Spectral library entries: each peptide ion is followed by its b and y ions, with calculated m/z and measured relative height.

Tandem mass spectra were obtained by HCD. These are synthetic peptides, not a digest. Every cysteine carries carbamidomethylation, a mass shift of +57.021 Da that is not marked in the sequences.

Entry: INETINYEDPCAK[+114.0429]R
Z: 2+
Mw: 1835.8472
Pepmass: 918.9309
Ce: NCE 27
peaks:
175.119;0.100(y(1))  228.134;0.210(b(2))  357.177;0.170(b(3))  417.257;0.050(y(2))  458.225;0.260(b(4))  488.294;0.040(y(3))
571.309;0.070(b(5))  576.759;0.010(y(8)^2)  633.780;0.040(y(9)^2)  648.325;0.020(y(4))  685.352;0.050(b(6))  690.322;0.020(y(10)^2)
740.846;0.050(y(11)^2)  745.377;1.000(y(5))  805.367;0.040(y(12)^2)  848.415;0.050(b(7))  860.404;0.290(y(6))  862.389;0.070(y(13)^2)
977.457;0.020(b(8))  989.447;0.390(y(7))  1092.484;0.040(b(9))  1152.510;0.360(y(8))  1266.553;0.740(y(9))  1379.637;0.180(y(10))
1480.685;0.100(y(11))  1609.728;0.030(y(12))
END

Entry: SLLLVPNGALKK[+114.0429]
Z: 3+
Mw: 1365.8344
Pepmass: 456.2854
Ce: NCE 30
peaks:
201.123;0.570(b(2))  261.156;0.080(y(1))  314.207;0.250(b(3))  389.251;0.120(y(2))  421.248;1.000(y(7)^2)  427.292;0.080(b(4))
470.782;0.180(y(8)^2)  502.335;0.100(y(3))  526.360;0.020(b(5))  573.372;0.050(y(4))  630.393;0.200(y(5))  744.436;0.180(y(6))
841.489;0.450(y(7))  940.557;0.030(y(8))
END

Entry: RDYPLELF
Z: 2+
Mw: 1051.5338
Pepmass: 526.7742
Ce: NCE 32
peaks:
166.086;0.260(y(1))  266.629;0.060(b(4)^2)  272.135;0.030(b(2))  279.170;0.110(y(2))  435.199;0.170(b(3))  532.251;0.010(b(4))
618.350;0.020(y(5))  645.336;0.230(b(5))  774.378;1.000(b(6))  887.462;0.170(b(7))
END

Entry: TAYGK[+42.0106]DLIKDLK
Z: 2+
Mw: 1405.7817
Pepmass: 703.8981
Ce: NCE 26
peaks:
147.113;0.140(y(1))  173.092;0.130(b(2))  260.197;0.430(y(2))  336.155;0.050(b(3))  375.224;0.090(y(3))  393.177;0.020(b(4))
503.319;0.120(y(4))  507.813;0.030(y(8)^2)  536.324;0.130(y(9)^2)  563.282;0.030(b(5))  574.303;0.050(b(10)^2)  616.403;0.060(y(5))
617.856;1.000(y(10)^2)  653.374;0.150(y(11)^2)  678.309;0.050(b(6))  729.487;0.090(y(6))  791.393;0.050(b(7))  844.514;0.180(y(7))
904.477;0.060(b(8))  1014.619;0.070(y(8))  1071.641;0.310(y(9))  1147.599;0.420(b(10))  1234.704;0.170(y(10))  1260.683;0.120(b(11))
END

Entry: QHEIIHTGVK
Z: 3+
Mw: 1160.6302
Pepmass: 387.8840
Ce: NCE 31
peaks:
147.113;0.870(y(1))  246.181;0.120(y(2))  266.125;0.080(b(2))  271.158;0.380(y(5)^2)  303.203;0.320(y(3))  327.700;0.120(y(6)^2)
379.701;0.040(b(6)^2)  384.242;0.050(y(7)^2)  404.250;1.000(y(4))  448.764;0.040(y(8)^2)  458.735;0.040(b(8)^2)  508.270;0.150(b(9)^2)
517.293;0.090(y(9)^2)  541.309;0.590(y(5))  654.393;0.230(y(6))  767.477;0.050(y(7))  896.520;0.020(y(8))
END

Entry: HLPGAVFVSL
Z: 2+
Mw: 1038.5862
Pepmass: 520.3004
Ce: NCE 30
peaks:
110.071;0.060(immonium H)  132.102;0.200(y(1))  219.134;0.920(y(2))  251.150;0.270(b(2))  288.169;0.040(b(6)^2)  318.202;0.070(y(3))
361.703;0.160(b(7)^2)  411.237;0.060(b(8)^2)  454.753;0.070(b(9)^2)  476.262;0.120(b(5))  575.330;0.740(b(6))  722.398;1.000(b(7))
821.467;0.390(b(8))  908.499;0.050(b(9))
END

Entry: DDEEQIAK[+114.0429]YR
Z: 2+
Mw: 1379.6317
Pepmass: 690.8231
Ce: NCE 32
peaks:
175.119;0.130(y(1))  231.061;0.410(b(2))  338.182;0.300(y(2))  360.104;0.360(b(3))  489.146;0.210(b(4))  580.320;0.290(y(3))
617.205;0.100(b(5))  651.357;1.000(y(4))  730.289;0.030(b(6))  764.441;0.500(y(5))  892.500;0.330(y(6))  1021.543;0.150(y(7))
1150.585;0.030(y(8))
END

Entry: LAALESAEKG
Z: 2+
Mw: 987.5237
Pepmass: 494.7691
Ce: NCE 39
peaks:
185.128;1.000(b(2))  204.134;0.350(y(2))  256.166;0.330(b(3))  333.177;0.140(y(3))  367.190;0.010(y(7)^2)  404.214;0.100(y(4))
491.246;0.240(y(5))  620.289;0.170(y(6))  733.373;0.090(y(7))  804.410;0.150(y(8))  875.447;0.100(y(9))
END

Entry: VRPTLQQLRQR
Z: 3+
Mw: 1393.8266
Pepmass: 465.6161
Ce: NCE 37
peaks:
175.119;0.440(y(1))  256.177;0.170(b(2))  303.178;0.100(y(2))  348.214;0.030(b(6)^2)  414.744;0.020(y(6)^2)  454.277;0.230(b(4))
459.279;0.030(y(3))  471.286;0.120(y(7)^2)  521.809;0.170(y(8)^2)  546.835;0.060(b(9)^2)  567.361;0.170(b(5))  570.336;1.000(y(9)^2)
610.865;0.020(b(10)^2)  695.420;0.090(b(6))  823.478;0.040(b(7))
END

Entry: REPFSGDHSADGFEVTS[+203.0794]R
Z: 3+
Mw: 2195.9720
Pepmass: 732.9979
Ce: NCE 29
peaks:
175.119;0.090(y(1))  286.151;0.130(b(2))  463.709;0.820(b(8)^2)  465.230;0.030(y(2))  507.225;0.870(b(9)^2)  530.272;0.030(b(4))
542.744;0.330(b(10)^2)  566.278;0.180(y(3))  600.257;1.000(b(11)^2)  617.304;0.020(b(5))  628.768;0.420(b(12)^2)  674.326;0.050(b(6))
702.302;0.210(b(13)^2)  704.821;0.130(y(11)^2)  766.824;0.300(b(14)^2)  789.353;0.890(b(7))  794.389;0.330(y(5))  816.358;0.100(b(15)^2)
866.882;0.050(b(16)^2)  926.411;0.100(b(8))  941.457;0.170(y(6))  956.421;0.020(y(16)^2)  1113.506;0.360(y(8))  1184.543;0.300(y(9))
1199.508;0.200(b(11))  1271.575;0.240(y(10))
END

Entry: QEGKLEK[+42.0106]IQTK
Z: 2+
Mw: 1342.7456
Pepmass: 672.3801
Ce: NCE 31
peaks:
147.113;0.280(y(1))  248.160;0.640(y(2))  258.108;0.220(b(2))  315.130;0.040(b(3))  376.219;0.390(y(3))  443.225;0.130(b(4))
484.774;0.160(b(8)^2)  489.303;0.260(y(4))  515.319;0.040(y(8)^2)  543.830;0.420(y(9)^2)  556.309;0.170(b(5))  659.409;0.480(y(5))
685.352;0.120(b(6))  788.451;0.620(y(6))  855.457;0.040(b(7))  901.535;1.000(y(7))  968.541;0.170(b(8))  1029.630;0.070(y(8))
1086.652;0.570(y(9))
END

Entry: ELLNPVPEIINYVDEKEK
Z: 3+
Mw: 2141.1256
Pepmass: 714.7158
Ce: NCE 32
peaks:
147.113;0.030(y(1))  243.134;0.410(b(2))  276.155;0.030(y(2))  356.218;0.070(b(3))  404.250;0.050(y(3))  470.261;0.050(b(4))
512.751;0.020(y(8)^2)  533.293;0.090(y(4))  567.314;0.060(b(5))  569.293;0.020(y(9)^2)  625.835;0.030(y(10)^2)  648.320;0.110(y(5))
666.382;0.030(b(6))  690.356;0.020(y(11)^2)  738.883;1.000(y(12)^2)  747.388;0.120(y(6))  763.435;0.020(b(7))  788.417;0.060(y(13)^2)
836.943;0.140(y(14)^2)  892.477;0.020(b(8))  893.965;0.030(y(15)^2)  910.452;0.110(y(7))  1005.562;0.010(b(9))  1024.495;0.220(y(8))
1137.579;0.150(y(9))  1250.663;0.070(y(10))  1379.705;0.030(y(11))  1476.758;0.420(y(12))  1575.826;0.010(y(13))
END

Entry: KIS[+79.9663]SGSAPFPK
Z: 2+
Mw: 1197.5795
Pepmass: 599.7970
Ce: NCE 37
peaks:
147.113;0.230(y(1))  242.186;0.110(b(2))  244.166;1.000(y(2))  391.234;0.080(y(3))  488.287;0.200(y(4))  559.324;0.040(y(5))
646.356;0.030(y(6))  703.377;0.040(y(7))  711.307;0.080(b(7))  790.409;0.070(y(8))
END